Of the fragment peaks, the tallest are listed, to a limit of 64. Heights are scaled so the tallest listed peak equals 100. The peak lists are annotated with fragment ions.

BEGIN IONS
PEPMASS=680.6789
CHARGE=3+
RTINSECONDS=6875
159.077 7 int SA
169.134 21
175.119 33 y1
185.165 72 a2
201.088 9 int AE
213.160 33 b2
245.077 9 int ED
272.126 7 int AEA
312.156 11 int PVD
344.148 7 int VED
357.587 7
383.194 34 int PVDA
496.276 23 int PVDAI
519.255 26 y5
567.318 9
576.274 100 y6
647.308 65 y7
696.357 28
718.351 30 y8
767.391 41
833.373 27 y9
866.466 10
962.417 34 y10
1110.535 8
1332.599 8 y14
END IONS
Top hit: IVPVDAIAEAVEDAAGGSAER
Certainty: 90%
Molecular formula: C86H142N24O33 | Explained intensity: 81% | Backbone bonds with an ion: 9 of 20 | Stretches of unproven order: I1-V2, P3-I7, A8-V11, G17-E20

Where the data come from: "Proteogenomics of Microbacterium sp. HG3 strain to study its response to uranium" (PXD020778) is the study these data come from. The analysed material came from Microbacterium sp. Proteins were digested with trypsin. Data acquired on Q Exactive HF.